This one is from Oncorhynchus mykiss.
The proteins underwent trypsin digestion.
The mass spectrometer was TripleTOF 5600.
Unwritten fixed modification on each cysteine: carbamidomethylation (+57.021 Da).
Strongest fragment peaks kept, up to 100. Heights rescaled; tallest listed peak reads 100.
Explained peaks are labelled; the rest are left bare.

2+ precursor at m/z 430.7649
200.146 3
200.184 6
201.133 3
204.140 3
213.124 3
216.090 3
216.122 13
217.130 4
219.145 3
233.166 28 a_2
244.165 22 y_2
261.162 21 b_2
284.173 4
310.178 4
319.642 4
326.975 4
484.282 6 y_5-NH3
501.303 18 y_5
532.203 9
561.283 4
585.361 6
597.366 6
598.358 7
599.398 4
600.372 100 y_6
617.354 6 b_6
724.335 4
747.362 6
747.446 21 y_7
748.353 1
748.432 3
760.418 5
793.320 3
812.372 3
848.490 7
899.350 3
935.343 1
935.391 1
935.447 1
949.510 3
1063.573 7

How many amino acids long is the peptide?
Residue count: 8.

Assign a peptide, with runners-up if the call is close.
- LFVGSIPK (confident, 98%)

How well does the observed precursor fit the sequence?
The m/z should be 430.7656 in theory, so the error is -1.7 ppm.

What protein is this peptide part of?
RRM domain-containing protein (GSONMT00076763001, A0A060VYA2), residues 263 to 270 (shared; other genes: 31).